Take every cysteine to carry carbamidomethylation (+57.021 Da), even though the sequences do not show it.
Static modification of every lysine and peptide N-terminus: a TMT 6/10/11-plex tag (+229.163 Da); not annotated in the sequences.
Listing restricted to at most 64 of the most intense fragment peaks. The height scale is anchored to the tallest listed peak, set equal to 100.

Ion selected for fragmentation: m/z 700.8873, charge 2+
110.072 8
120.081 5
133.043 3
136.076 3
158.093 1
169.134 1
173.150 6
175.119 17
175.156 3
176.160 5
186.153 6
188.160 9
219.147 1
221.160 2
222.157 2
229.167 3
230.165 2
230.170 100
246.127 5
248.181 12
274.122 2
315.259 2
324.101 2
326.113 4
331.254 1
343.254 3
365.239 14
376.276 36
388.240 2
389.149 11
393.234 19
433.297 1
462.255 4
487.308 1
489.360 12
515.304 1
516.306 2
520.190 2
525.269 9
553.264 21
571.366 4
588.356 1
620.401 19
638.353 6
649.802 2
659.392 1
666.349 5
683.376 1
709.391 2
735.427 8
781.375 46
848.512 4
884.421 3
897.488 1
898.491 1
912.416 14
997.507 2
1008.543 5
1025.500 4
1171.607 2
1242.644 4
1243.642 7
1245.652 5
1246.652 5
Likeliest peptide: YCIDMIK
Estimated confidence: near certain
Elemental formula: C57[13C]8H107N11[15N]2O16S2
Matched intensity: 71%
Backbone bonds with an ion: 6 of 6
Protein match: glutamate--tRNA ligase (PF3D7_1349200, Q8IDK7)
Residues: 392-398
Observed mass: 1399.760 Da
Residues whose order the peaks leave open: none
Assignments: Imm-C(cam) = 133.04; Imm-Y = 136.08; tag ion = 230.17; int(CI-CO) = 246.13; int(CI) = 274.12; a_1 = 365.24; y_1 = 376.28; int(CID) = 389.15; b_1 = 393.23; y_2 = 489.36; int(CIDM) = 520.19; a_2 = 525.27; b_2 = 553.26; y_3 = 620.40; a_3 = 638.35; b_3 = 666.35; y_4 = 735.43; b_4 = 781.38; y_5 = 848.51; a_5 = 884.42; b_5 = 912.42; a_6 = 997.51; y_6 = 1008.54; b_6 = 1025.50

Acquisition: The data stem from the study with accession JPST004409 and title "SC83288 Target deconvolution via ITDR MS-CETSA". Sample: Plasmodium falciparum. Sample conditions: run type: fraction series; material: live cells; treatment: SC83288 dose series and vehicle (DMSO); thermal challenge temperature: 37 °C; TMT channels: 10-point SC83288 concentration range and DMSO; fraction: 8. The digest was prepared with trypsin. How were the spectra acquired? On Q Exactive, using HCD.